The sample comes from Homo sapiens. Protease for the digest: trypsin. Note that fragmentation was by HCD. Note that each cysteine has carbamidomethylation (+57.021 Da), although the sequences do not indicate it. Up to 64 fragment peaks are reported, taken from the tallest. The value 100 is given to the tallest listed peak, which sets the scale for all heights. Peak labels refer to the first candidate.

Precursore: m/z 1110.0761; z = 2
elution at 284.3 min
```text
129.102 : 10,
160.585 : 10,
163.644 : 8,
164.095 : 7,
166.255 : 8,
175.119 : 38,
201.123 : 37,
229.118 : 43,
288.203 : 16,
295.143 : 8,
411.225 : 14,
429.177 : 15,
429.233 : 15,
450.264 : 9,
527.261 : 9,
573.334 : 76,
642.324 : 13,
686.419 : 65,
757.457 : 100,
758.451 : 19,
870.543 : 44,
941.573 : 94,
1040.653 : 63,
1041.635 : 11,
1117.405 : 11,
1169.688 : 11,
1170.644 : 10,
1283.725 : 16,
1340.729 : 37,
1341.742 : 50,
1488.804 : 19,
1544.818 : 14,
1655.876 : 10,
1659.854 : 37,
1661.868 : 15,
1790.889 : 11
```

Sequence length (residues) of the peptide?
The peptide has 21 residues.

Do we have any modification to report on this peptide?
Modified: yes (deamidation on N6).

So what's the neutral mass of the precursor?
By the relation M = (m/z − 1.00728) × 2, M is 2218.138 Da.

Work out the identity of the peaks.
175.119 is y1 +R, 288.203 is y2 +L, 573.334 is y5 +GEV, 686.419 is y6 +L, 757.457 is y7 +A, 870.543 is y8 +L, 941.573 is y9 +A, 1040.653 is y10 +V, 1169.688 is y11 +E, 1283.725 is y12 +N, 1340.729 is y13 +G, 1544.818 is y15 +GF, 1659.854 is y16 +N[+0.9840], 1790.889 is y17 +M, 229.118 is b2 +LD, 429.233 is b4 +LS, 411.225 is b4-H2O, 201.123 is a2, 1341.742 is y13 isotope

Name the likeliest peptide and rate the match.
  LDLSMN[+0.9840]GFGNEVALALGEVLR: 95%
  LDLSMNGFGN[+0.9840]EVALALGEVLR: 5%
The site of the modification is ambiguous.

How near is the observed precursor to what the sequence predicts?
Calc. m/z 1110.0725, error +3.3 ppm.

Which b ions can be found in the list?
b2 and b4.

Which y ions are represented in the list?
y1, y2, y5, y6, y7, y8, y9, y10, y11, y12, y13, y15, y16 and y17.